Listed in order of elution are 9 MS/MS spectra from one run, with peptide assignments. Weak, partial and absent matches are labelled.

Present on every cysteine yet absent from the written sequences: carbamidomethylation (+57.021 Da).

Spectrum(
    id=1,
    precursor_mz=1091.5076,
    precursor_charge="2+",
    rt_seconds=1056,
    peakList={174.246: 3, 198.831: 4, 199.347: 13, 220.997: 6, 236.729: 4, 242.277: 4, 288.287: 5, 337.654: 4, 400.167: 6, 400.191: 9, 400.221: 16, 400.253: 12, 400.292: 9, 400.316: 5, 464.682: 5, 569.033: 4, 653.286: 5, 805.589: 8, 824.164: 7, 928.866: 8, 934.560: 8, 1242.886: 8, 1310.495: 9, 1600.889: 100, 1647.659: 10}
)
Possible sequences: unknown

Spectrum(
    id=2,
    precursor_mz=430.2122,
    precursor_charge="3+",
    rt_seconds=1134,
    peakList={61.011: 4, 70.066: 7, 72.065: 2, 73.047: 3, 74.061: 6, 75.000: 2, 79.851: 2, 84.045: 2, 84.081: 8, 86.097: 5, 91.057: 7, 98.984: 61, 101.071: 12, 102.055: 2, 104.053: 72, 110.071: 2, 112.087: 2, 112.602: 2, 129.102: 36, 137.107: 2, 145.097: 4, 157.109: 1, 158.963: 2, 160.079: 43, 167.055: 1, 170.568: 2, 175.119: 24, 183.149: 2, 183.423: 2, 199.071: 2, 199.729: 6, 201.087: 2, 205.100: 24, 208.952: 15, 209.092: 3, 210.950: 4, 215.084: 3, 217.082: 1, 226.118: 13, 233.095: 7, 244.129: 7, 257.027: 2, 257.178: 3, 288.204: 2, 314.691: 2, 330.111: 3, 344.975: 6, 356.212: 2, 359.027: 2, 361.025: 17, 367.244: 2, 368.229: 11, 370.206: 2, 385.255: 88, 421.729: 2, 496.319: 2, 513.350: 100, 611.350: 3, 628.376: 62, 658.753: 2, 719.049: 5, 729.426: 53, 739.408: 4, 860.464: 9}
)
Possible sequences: none found

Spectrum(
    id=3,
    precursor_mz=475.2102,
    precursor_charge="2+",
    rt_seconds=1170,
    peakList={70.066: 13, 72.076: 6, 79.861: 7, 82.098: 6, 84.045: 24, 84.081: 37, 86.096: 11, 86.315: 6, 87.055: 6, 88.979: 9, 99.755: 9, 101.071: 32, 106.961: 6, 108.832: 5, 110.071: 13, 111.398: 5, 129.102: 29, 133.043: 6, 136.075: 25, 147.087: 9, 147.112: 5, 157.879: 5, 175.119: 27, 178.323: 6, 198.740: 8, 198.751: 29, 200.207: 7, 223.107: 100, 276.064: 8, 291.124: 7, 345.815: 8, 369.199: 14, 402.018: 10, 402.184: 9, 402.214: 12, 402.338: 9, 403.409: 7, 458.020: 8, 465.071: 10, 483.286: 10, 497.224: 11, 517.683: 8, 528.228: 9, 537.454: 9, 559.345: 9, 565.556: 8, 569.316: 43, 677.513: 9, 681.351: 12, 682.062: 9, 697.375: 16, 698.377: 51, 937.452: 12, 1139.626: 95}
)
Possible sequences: no peptide assigned

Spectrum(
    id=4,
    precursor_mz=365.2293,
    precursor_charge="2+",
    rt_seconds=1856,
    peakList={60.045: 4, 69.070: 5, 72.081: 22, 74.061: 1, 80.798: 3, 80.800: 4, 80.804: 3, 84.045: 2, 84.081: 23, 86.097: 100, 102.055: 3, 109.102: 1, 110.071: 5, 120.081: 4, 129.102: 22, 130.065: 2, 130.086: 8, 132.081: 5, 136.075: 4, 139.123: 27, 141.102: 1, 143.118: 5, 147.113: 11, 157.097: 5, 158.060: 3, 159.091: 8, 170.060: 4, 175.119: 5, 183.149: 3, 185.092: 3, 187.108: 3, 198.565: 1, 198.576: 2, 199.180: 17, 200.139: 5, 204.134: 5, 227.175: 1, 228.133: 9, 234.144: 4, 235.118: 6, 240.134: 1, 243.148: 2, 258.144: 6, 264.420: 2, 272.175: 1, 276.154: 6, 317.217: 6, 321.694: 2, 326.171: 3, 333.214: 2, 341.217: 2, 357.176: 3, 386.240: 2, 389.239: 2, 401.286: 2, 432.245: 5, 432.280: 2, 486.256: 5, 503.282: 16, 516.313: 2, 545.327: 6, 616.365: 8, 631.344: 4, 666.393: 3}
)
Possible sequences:
1. LGGIIEK (more likely than not)
Annotation:
84.045: E-H2O immonium
84.081: K-NH3 immonium
86.097: L/I immonium
102.055: E immonium
129.102: y1-H2O
130.086: y1-NH3
143.118: a2
147.113: y1
200.139: a3
228.133: b3
243.148: y4-NH3++
258.144: y2-H2O
276.154: y2
341.217: b4
389.239: y3
616.365: y6

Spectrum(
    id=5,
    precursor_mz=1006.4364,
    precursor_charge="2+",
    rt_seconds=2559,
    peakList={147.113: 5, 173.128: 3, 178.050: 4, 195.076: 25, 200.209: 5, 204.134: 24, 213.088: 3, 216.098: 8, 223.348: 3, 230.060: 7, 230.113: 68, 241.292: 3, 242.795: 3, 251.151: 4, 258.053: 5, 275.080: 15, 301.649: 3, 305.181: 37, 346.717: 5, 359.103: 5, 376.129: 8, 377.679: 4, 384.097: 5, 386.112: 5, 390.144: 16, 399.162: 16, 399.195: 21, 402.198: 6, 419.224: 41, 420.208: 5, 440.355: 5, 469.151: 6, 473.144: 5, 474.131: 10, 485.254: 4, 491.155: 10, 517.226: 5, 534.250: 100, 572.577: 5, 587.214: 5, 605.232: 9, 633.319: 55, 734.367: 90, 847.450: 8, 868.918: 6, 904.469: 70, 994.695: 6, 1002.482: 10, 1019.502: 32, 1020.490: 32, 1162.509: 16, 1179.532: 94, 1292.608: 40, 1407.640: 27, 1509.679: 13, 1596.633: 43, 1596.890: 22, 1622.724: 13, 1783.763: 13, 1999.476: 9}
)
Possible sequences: no peptide assigned

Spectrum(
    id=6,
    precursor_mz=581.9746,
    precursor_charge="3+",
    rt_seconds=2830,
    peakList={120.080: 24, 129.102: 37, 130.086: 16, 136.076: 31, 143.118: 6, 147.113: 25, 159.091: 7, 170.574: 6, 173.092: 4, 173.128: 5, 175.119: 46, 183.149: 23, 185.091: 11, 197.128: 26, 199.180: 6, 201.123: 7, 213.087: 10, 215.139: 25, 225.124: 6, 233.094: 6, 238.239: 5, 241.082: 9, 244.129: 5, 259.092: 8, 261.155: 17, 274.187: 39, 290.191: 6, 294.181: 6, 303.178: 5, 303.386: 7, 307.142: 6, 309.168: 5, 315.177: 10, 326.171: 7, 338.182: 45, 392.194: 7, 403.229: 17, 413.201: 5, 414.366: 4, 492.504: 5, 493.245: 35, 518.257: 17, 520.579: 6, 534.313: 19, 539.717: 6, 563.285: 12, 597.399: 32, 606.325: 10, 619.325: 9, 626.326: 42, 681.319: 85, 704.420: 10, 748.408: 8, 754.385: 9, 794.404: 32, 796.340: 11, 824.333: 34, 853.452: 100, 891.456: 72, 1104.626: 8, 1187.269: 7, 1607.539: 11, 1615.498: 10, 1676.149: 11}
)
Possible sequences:
1. VQGRPSLDPIYDEVR (highly likely)
Annotation:
136.076: Y immonium
175.119: y1
274.187: y2
326.171: int. LDP
403.229: y3
413.201: int. PSLD
518.257: y4
681.319: y5
794.404: y6
853.452: b8
891.456: y7

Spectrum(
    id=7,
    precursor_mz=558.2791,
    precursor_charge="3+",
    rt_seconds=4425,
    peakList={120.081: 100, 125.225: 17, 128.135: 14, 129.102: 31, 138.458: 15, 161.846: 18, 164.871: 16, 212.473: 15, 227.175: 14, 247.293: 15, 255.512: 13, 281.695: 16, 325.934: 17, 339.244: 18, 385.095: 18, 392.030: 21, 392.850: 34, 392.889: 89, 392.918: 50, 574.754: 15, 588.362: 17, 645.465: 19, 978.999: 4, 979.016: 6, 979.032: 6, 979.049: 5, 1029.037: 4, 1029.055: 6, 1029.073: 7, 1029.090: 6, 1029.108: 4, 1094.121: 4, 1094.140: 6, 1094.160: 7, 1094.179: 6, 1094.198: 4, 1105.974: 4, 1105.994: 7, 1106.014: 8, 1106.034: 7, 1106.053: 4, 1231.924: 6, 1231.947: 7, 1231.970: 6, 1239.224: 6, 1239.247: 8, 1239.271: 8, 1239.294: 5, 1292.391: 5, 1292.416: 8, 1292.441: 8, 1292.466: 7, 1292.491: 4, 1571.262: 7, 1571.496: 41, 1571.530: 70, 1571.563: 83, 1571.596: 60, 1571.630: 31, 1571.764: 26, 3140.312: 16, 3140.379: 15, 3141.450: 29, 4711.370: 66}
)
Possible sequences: no confident match

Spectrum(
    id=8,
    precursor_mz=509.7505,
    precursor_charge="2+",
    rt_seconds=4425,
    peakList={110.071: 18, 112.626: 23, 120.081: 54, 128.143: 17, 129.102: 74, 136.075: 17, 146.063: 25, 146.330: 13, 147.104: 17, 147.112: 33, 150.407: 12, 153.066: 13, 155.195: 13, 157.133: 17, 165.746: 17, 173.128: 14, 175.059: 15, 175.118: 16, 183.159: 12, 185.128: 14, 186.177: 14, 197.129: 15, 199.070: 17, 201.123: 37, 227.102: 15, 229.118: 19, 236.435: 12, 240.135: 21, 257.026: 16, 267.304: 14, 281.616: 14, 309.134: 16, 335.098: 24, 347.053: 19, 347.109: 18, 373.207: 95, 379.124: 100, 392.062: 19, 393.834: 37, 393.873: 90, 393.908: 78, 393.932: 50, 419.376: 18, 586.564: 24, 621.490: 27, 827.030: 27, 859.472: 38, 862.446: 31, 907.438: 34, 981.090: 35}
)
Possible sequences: no peptide assigned

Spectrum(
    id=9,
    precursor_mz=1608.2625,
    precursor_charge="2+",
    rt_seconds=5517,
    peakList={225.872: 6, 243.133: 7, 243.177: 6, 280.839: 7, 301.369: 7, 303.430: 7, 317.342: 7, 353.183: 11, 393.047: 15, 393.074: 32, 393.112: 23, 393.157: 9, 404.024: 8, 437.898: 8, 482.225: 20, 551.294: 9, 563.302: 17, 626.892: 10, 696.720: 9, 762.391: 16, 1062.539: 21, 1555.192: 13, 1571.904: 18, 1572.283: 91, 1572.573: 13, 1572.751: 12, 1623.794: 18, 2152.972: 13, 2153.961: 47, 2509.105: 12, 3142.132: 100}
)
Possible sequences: no confident match

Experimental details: The sample is from Schistosoma mansoni. Conditions of this sample: material: esophageal fragment of adult worm; time: adult, 45 days after mouse infection. The proteins underwent trypsin digestion. Spectrometer: Q Exactive HF.